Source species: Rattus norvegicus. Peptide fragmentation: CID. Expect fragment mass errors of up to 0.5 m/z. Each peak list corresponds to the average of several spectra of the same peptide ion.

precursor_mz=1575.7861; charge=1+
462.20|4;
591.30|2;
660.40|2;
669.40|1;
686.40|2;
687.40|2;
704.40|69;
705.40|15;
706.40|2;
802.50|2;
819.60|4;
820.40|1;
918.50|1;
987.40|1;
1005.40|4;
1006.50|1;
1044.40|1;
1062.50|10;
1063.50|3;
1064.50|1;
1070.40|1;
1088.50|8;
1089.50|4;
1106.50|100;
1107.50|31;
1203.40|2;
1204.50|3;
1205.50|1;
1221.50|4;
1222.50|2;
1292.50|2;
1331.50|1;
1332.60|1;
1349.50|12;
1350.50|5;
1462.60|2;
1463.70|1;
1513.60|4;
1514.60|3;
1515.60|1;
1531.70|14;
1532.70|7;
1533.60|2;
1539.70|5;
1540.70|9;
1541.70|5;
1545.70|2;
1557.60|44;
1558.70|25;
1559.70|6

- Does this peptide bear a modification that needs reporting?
  Nope.

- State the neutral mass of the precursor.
  Mass (neutral) 1574.779 Da, computed as (m/z − 1.00728) × 1.

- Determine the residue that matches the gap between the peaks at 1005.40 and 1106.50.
  Peak-to-peak difference 101.10; matches threonine (T), residue mass 101.05.

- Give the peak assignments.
  * 1106.50 = y10
* 704.40 = y6
* 1557.60 = p-H2O
* 1107.50 = y10+i
* 705.40 = y6+i
* 1349.50 = y13
* 1088.50 = y10-H2O
* 1350.50 = y13+i
* 1089.50 = y10-H2O+i
* 1221.50 = y11
* 1005.40 = y9
* 1222.50 = y11+i
* 1006.50 = y9+i

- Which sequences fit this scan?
  ILGADTSVDLEETGR (0.99)

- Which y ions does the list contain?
  y6, y9, y10, y11 and y13.

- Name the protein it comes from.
  ATP synthase F(1) complex subunit alpha, mitochondrial (Atp5f1a, P15999), residues 59 to 73.